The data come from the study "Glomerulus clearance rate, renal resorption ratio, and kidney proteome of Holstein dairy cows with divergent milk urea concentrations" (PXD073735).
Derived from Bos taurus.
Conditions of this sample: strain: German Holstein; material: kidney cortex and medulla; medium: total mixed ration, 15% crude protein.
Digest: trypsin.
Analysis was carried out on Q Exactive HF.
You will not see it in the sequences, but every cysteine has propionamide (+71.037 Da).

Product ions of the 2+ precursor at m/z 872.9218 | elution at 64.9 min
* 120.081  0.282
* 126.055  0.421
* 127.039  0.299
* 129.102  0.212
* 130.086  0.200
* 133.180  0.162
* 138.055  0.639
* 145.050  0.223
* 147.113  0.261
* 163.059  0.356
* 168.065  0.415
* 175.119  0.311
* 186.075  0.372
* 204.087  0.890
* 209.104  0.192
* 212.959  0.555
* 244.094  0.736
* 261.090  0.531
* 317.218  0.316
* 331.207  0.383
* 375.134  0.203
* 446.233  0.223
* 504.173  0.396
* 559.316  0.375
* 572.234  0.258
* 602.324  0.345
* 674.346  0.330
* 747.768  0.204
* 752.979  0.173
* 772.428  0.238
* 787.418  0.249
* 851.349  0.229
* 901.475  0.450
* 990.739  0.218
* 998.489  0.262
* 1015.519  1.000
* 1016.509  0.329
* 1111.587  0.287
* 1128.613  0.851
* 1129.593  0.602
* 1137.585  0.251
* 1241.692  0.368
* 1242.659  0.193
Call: GGEMEILNNIDNQGIK (90%)
Modifications: none
Calculated mass: 1743.8461 Da
Precursor error: -9.8 ppm
Cleavages seen: 11 of 15
From protein: IQ motif containing GTPase activating protein 2 (IQGAP2, A0AAA9TLU6)
Protein positions: 861-876
Taxon: Bos taurus
Observed mass: 1743.829 Da
Order not shown by the fragments: G1-E3, N12-Q13, G14-I15
Annotation: 1015.519 [y9], 1128.613 [y10], 244.094 [b3], 901.475 [y8], 504.173 [b5], 559.316 [y5], 1241.692 [y11], 674.346 [y6], 317.218 [y3], 1111.587 [y10-NH3], 998.489 [y9-NH3], 147.113 [y1], 787.418 [y7], 129.102 [y1-H2O], 375.134 [b4], 130.086 [y1-NH3]